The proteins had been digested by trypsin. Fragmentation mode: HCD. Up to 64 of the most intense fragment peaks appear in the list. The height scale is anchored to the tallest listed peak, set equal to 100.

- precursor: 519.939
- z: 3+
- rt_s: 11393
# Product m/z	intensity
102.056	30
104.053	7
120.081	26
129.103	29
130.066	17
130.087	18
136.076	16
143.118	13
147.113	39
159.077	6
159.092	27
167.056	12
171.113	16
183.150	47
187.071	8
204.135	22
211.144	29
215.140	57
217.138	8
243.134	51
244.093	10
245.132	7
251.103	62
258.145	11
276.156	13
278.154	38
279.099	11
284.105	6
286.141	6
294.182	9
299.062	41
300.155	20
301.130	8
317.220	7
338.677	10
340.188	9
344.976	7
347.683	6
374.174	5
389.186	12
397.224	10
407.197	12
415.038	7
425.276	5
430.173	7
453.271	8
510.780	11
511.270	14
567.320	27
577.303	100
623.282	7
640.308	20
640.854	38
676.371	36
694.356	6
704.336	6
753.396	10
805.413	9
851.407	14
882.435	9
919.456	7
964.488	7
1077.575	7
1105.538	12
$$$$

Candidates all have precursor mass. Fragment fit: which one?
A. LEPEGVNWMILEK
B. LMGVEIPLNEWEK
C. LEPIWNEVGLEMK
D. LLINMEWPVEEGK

C fits best. Number of matched b and y ions: 4 for A, 3 for B, 13 for C and 2 for D.

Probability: 99%
Labelled peaks:
y1 147.113
y2 278.154
y3 407.197
y5 577.303
y6 676.371
y7 805.413
y8 919.456
y9 1105.538
b2 243.134
b3 340.188
b4 453.271
b6 753.396
b7 882.435
y1-18 129.103
y1-17 130.087
y3-18 389.186
b8-17 964.488
a2 215.140
a4 425.276
internal-GL-28 143.118
internal-GL 171.113
internal-PI-28 183.150
internal-PI 211.144
internal-NE 244.093
internal-EVG 286.141
internal-GLE 300.155
internal-WN 301.130
internal-LEM 374.174
internal-PIW 397.224
internal-WNE 430.173
internal-PIWN 511.270
internal-PIWNE 640.308
imm E 102.056
imm M 104.053
imm W 159.092